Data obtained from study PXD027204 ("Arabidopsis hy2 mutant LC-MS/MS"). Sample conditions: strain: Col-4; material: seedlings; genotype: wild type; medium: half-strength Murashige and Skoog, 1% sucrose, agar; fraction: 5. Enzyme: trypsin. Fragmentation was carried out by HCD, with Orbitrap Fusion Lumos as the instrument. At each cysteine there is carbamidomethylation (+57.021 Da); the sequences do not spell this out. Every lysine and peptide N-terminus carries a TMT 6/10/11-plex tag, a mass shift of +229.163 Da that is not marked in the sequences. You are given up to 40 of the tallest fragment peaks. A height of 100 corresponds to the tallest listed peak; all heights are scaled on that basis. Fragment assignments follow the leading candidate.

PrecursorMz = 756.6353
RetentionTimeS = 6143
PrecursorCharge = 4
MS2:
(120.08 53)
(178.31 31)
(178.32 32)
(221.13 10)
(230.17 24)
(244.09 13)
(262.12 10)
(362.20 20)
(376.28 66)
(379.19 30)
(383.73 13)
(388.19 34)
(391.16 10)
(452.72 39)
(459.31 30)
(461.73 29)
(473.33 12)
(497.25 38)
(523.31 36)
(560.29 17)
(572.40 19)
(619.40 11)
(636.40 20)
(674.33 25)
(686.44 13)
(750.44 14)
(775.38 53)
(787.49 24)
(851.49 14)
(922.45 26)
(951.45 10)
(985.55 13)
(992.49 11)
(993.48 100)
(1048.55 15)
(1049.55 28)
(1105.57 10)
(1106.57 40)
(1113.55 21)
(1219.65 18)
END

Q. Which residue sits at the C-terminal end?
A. The residue is lysine (K).

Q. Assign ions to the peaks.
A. {"y1 +K": 376.28, "y2 +M[Oxidation]": 523.31, "y3 +L": 636.40, "y4 +N": 750.44, "y5 +T": 851.49, "y7 +DM[Oxidation]": 1113.55, "b3 +DSQ": 560.29, "b4 +N": 674.33, "b5 +T": 775.38, "b6 +F": 922.45, "b7 +A": 993.48, "b8 +L": 1106.57, "b9 +L": 1219.65, "y2-64": 459.31, "y3-64": 572.40, "y4-64": 686.44, "y5-64": 787.49, "y7-64": 1049.55, "internal-NE": 244.09, "internal-FN": 262.12, "internal-FNE": 391.16, "imm(F)": 120.08, "tag ion": 230.17}

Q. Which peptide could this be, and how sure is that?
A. DSQNTFALLTTFNEVDM[Oxidation]TNLM[Oxidation]K
Confidence in the match: 0.99